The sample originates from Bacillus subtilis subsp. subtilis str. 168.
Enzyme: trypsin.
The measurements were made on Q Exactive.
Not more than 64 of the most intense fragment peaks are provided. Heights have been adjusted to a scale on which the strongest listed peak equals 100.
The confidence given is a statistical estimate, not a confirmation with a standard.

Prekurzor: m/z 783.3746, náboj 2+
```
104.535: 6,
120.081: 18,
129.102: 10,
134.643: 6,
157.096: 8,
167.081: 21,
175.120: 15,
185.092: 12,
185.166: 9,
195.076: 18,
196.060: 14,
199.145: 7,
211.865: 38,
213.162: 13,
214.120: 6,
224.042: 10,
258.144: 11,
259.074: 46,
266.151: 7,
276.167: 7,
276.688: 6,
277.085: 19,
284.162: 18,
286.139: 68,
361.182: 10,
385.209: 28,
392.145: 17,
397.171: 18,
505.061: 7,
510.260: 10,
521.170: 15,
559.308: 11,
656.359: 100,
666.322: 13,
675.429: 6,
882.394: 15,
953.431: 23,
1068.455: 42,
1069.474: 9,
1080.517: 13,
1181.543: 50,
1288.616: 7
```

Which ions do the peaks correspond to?
175.120 (y1), 276.167 (y2), 666.322 (y5), 882.394 (y7), 953.431 (y8), 1068.455 (y9), 1181.543 (y10), 286.139 (b3), 385.209 (b4), 258.144 (a3), 120.081 (imm F)

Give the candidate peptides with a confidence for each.
ADVVIDATDNFETR
Confidence: firm

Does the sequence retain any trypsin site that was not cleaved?
No site was missed.

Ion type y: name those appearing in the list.
y1, y2, y5, y7, y8, y9 and y10.

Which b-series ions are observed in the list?
b3 and b4.